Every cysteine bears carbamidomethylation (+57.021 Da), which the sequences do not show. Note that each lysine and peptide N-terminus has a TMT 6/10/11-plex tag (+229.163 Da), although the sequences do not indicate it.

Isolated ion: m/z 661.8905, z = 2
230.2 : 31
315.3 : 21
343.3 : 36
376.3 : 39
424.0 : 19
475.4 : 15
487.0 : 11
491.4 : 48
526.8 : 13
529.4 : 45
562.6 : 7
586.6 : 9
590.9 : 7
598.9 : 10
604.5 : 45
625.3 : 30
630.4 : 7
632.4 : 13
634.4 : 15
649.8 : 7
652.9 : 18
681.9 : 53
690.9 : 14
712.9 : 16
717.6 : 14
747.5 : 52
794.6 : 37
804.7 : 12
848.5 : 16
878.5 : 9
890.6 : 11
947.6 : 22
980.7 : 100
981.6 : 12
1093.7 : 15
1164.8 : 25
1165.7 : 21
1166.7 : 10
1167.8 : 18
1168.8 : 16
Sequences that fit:
1) IWMGMVK (prob. 95%)
Formula: C56[13C]8H105N11[15N]2O12S2 | Theoretical neutral mass: 1321.7656 Da | Intensity explained: 42% | Bonds covered: 5 of 6 | Source protein: Carnitine O-palmitoyltransferase 1, liver isoform (CPT1A, P50416) | Position in protein: 149-155 | Organism: Homo sapiens | Residues the ladder does not order: M3-G4
Annotation:
315.3: a1
343.3: b1
376.3: y1
475.4: y2
529.4: b2
632.4: a3
652.9: precursor-H2O++
717.6: b4
794.6: y5
848.5: b5
947.6: b6
980.7: y6
981.6: y6 M+1

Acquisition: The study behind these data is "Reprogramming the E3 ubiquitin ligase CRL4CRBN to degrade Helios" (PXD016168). Species sampled: Homo sapiens. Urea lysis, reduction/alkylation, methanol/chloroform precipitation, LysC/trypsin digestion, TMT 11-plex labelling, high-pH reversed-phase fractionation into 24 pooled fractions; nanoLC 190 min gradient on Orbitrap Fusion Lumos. Protease: trypsin. Mass spectrometer: Orbitrap Fusion Lumos. Fragmentation method: CID. Fragments were measured at unit resolution, so match them within 0.5 m/z.